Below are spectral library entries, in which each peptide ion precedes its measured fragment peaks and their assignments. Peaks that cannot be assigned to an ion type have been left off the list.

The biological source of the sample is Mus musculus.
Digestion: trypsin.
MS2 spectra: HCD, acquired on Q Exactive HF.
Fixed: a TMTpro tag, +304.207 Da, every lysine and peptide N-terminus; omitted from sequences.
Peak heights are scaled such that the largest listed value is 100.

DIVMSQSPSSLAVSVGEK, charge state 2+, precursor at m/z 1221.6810
BEGIN PEAKS
305.216=13 whole tag
420.243=80 b1
451.322=41 y1
505.334=12 a2
533.328=61 b2
580.365=13 y2
604.403=17 a3
632.397=100 b3
637.388=93 y3
736.457=29 y4
763.438=60 b4
823.489=83 y5
832.459=6 b5-H2O
850.472=27 b5
922.559=27 y6
950.535=13 a6
960.520=25 b6-H2O
978.533=48 b6
993.594=20 y7
1037.568=15 a7
1047.552=16 b7-H2O
1065.563=58 b7
1318.664=6 b10-H2O
1377.802=27 y11
1431.750=7 b11-H2O
1464.823=7 y12
1520.800=14 b12
1787.967=4 b15-H2O
END PEAKS
Est. probability: 0.99

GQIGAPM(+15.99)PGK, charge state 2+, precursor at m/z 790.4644
BEGIN PEAKS
245.096=6 int(PM(+15.99))
305.215=10 whole tag
362.237=16 b1
451.322=14 y1
462.302=14 a2
490.297=48 b2
508.345=5 y2
575.386=25 a3
603.382=38 b3
605.397=100 y3
660.403=45 b4
688.435=8 y4-CH4SO
703.446=26 a5
714.413=2 b5-NH3
731.441=69 b5
758.465=40 precursor-CH4SO 2+
785.489=67 y5-CH4SO
800.499=1 a6
828.494=6 b6
849.487=15 y5
856.526=8 y6-CH4SO
911.533=13 b7-CH4SO
913.548=16 y7-CH4SO
920.524=1 y6
975.529=6 b7
977.545=5 y7
1026.635=6 y8-CH4SO
END PEAKS
Est. probability: 0.99

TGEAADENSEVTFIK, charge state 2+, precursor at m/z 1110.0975
BEGIN PEAKS
305.216=37 whole tag
406.265=12 b1
451.323=100 y1
564.408=15 y2
592.330=45 b3
663.368=18 b4
711.480=36 y3
734.406=11 b5
812.525=56 y4
849.433=53 b6
911.590=15 y5
978.476=17 b7
1308.595=44 b10
END PEAKS
Est. probability: 0.99

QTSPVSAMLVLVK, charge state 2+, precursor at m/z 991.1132
BEGIN PEAKS
284.162=8 int(SPV)
290.119=7 int(SAM)
305.215=10 whole tag
355.199=8 int(PVSA)
405.281=10 a1
433.274=52 b1
451.322=93 y1
486.239=8 int(PVSAM)
534.324=45 b2
550.392=81 y2
593.362=12 a3
599.324=11 int(PVSAML)
603.345=16 b3-H2O
621.357=100 b3
663.477=79 y3
762.548=29 y4
789.483=13 a5
817.480=45 b5
904.512=15 b6
947.551=8 a7
957.544=11 b7-H2O
975.551=67 b7
1006.673=11 y6
1078.591=10 a8
1106.593=68 b8
1219.677=67 b9
1318.746=50 b10
1360.865=11 y10
1431.832=21 b11
1530.889=11 b12
END PEAKS
Est. probability: 0.99